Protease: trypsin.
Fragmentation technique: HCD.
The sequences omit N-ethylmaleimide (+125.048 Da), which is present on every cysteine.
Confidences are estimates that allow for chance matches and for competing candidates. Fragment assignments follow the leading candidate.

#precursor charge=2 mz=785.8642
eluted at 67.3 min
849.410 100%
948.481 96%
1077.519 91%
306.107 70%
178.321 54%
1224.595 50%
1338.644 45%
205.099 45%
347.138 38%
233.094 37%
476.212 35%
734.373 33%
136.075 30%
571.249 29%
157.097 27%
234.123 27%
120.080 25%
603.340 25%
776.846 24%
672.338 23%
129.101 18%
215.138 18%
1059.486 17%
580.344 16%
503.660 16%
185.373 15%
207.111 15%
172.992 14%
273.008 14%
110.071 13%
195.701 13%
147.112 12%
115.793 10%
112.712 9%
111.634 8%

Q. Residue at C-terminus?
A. K = lysine.

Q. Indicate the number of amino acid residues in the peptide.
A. Peptide length = 14 residues.

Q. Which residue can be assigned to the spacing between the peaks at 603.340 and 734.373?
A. The spacing of 131.033 matches methionine (M), whose residue mass is 131.040.

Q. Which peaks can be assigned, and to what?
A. {"147.112": "y1 +K", "603.340": "y6", "734.373": "y7 +M", "849.410": "y8 +D", "948.481": "y9 +V", "1077.519": "y10 +E", "1224.595": "y11 +F", "1338.644": "y12 +N", "233.094": "b2 +TM", "347.138": "b3 +N", "129.101": "y1-18", "205.099": "a2", "776.846": "parent-18^2", "120.080": "Imm-F"}

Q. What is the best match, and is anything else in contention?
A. TMNFEVDMSNAIAK
Certainty: 0.99
Could also be: n/a

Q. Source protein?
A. Kinetochore protein NDC80 (FGENESH: predicted gene_3.484, A0A0K3CC27, Rhodotorula toruloides), residues 515 to 528.

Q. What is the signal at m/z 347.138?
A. The ion b3 accounts for m/z 347.138: the first 3 residues (TMN), charge 1+.

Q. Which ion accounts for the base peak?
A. m/z 849.410 corresponds to y8, i.e. the last 8 residues (DMSNAIAK), charge 1+.

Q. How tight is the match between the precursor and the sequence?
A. Theoretical m/z 785.8656; mass error -1.8 ppm.